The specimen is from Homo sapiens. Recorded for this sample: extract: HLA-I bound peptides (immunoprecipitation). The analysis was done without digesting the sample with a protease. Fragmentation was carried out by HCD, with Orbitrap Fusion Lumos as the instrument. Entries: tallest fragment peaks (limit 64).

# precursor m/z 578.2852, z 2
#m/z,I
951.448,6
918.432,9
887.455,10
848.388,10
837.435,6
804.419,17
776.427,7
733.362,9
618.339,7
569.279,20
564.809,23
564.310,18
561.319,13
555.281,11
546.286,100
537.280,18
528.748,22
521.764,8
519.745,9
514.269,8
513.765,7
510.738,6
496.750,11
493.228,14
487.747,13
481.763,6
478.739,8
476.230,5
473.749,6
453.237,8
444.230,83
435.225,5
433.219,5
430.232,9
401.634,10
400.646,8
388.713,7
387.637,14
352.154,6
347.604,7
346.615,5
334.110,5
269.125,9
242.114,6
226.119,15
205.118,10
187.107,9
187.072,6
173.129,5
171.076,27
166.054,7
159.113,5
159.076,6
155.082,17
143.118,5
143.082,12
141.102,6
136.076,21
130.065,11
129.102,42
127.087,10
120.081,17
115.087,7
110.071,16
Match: ERFKGWM(+15.99)SV
Chance of being right: 99%
Runners-up: nothing close
PTMs: oxidation on M7
Theoretical neutral mass: 1154.5543 Da
Precursor mass error: +1.4 ppm
Cleavages seen: 7 of 8
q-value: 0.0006
Source protein: StAR-related lipid transfer protein 8 (STARD8, Q92502)
Organism: Homo sapiens
Neutral mass: 1154.556 Da
Residues the ladder does not order: R2-F3
Fragment annotation:
imm. F 120.081
y2-H2O 187.107
y2 205.118
b2-NH3 269.125
y3 352.154
b3 433.219
b7++ 476.230
y8-CH4SO++ 481.763
b8-H2O++ 510.738
y8++ 513.765
y8++ isotope 514.269
b8++ 519.745
p-CH4SO++ 546.286
b4 561.319
p-H2O++ 569.279
b5 618.339
b6 804.419
b7-CH4SO 887.455
b7 951.448